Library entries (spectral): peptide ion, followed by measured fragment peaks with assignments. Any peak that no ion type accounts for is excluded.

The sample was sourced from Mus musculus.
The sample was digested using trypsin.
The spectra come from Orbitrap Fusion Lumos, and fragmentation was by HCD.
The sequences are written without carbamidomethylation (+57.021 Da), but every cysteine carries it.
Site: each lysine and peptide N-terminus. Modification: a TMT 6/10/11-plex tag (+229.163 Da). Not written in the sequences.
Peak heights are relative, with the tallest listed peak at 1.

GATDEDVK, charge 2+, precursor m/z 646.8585
mz 230.170, intensity 0.446, ion whole tag
mz 259.197, intensity 0.032, ion a1
mz 287.192, intensity 0.101, ion b1
mz 330.234, intensity 0.096, ion a2
mz 358.229, intensity 0.133, ion b2
mz 376.276, intensity 0.286, ion y1
mz 431.281, intensity 0.036, ion a3
mz 459.276, intensity 0.085, ion b3
mz 475.344, intensity 0.620, ion y2
mz 574.303, intensity 0.480, ion b4
mz 590.371, intensity 0.112, ion y3
mz 637.853, intensity 0.103, ion parent-H2O^2
mz 675.352, intensity 0.046, ion a5
mz 701.403, intensity 0.033, ion y4-H2O
mz 703.346, intensity 0.140, ion b5
mz 719.413, intensity 0.252, ion y4
mz 800.362, intensity 0.036, ion b6-H2O
mz 818.372, intensity 1.000, ion b6
mz 834.440, intensity 0.098, ion y5
mz 889.445, intensity 0.046, ion a7
mz 917.440, intensity 0.203, ion b7
mz 935.491, intensity 0.069, ion y6
mz 1006.525, intensity 0.081, ion y7
Probability: 99%

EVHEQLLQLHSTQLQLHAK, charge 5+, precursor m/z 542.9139
mz 230.170, intensity 0.161, ion whole tag
mz 242.150, intensity 0.105, ion int QL
mz 284.176, intensity 0.231, ion y3-NH3^2
mz 292.690, intensity 0.246, ion y3^2
mz 298.174, intensity 0.225, ion b3^2
mz 359.213, intensity 0.256, ion b1
mz 362.695, intensity 0.173, ion b4^2
mz 376.276, intensity 0.400, ion y1
mz 426.725, intensity 0.762, ion b5^2
mz 430.286, intensity 0.111, ion a2
mz 447.313, intensity 1.000, ion y2
mz 458.281, intensity 0.495, ion b2
mz 483.267, intensity 0.649, ion b6^2
mz 539.809, intensity 0.265, ion b7^2
mz 584.372, intensity 0.648, ion y3
mz 591.655, intensity 0.080, ion b13^3
mz 595.340, intensity 0.277, ion b3
mz 603.838, intensity 0.311, ion b8^2
mz 627.872, intensity 0.226, ion y9^2
mz 660.380, intensity 0.100, ion b9^2
mz 696.400, intensity 0.161, ion y10^2
mz 697.456, intensity 0.268, ion y4
mz 724.383, intensity 0.174, ion b4
mz 825.515, intensity 0.119, ion y5
mz 852.441, intensity 0.077, ion b5
mz 877.973, intensity 0.070, ion b13-H2O^2
mz 886.978, intensity 0.125, ion b13^2
mz 938.598, intensity 0.075, ion y6
mz 965.525, intensity 0.079, ion b6
mz 1078.609, intensity 0.070, ion b7
Probability: 99%

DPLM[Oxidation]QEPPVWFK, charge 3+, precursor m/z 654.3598
mz 159.092, intensity 0.154, ion Imm-W
mz 169.134, intensity 0.286, ion int PV-CO
mz 195.113, intensity 0.086, ion int PP
mz 197.129, intensity 0.142, ion int PV
mz 227.103, intensity 0.080, ion int EP
mz 230.170, intensity 0.343, ion whole tag
mz 258.109, intensity 0.097, ion int QE
mz 294.182, intensity 0.229, ion int PPV
mz 345.198, intensity 0.550, ion b1
mz 376.276, intensity 0.666, ion y1
mz 442.250, intensity 0.220, ion b2
mz 480.262, intensity 0.083, ion int PPVW
mz 501.803, intensity 0.302, ion y6^2
mz 523.345, intensity 0.779, ion y2
mz 527.339, intensity 0.260, ion a3
mz 555.334, intensity 0.961, ion b3
mz 621.345, intensity 0.219, ion y8-H2O^2
mz 638.371, intensity 0.271, ion b4-CH4SO
mz 702.370, intensity 0.466, ion b4
mz 709.424, intensity 1.000, ion y3
mz 766.430, intensity 0.244, ion b5-CH4SO
mz 808.492, intensity 0.209, ion y4
mz 830.428, intensity 0.150, ion b5
mz 895.472, intensity 0.297, ion b6-CH4SO
mz 905.545, intensity 0.373, ion y5
mz 906.548, intensity 0.386, ion y5 isotope
mz 931.475, intensity 0.129, ion a6
mz 959.470, intensity 0.294, ion b6
mz 1002.597, intensity 0.343, ion y6
mz 1003.600, intensity 0.418, ion y6 isotope
Probability: 99%

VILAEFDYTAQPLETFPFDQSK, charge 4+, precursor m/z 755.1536
mz 120.081, intensity 0.375, ion Imm-F
mz 136.076, intensity 0.356, ion Imm-Y
mz 183.149, intensity 0.164, ion int PL-CO
mz 211.144, intensity 0.147, ion int PL
mz 230.170, intensity 0.211, ion whole tag
mz 329.239, intensity 0.102, ion b1
mz 340.187, intensity 0.177, ion int PLE
mz 360.156, intensity 0.118, ion int PFD
mz 376.276, intensity 0.519, ion y1
mz 442.323, intensity 0.213, ion b2
mz 463.308, intensity 0.366, ion y2
mz 475.761, intensity 0.146, ion y6^2
mz 555.407, intensity 0.291, ion b3
mz 574.340, intensity 0.119, ion y3-NH3
mz 591.367, intensity 0.309, ion y3
mz 626.444, intensity 0.396, ion b4
mz 706.394, intensity 0.338, ion y4
mz 853.462, intensity 0.196, ion y5
mz 902.555, intensity 0.213, ion b6
mz 950.515, intensity 0.787, ion y6
mz 1017.582, intensity 1.000, ion b7
mz 1097.583, intensity 0.106, ion y7
mz 1180.644, intensity 0.163, ion b8
mz 1480.790, intensity 0.120, ion b11
Probability: 99%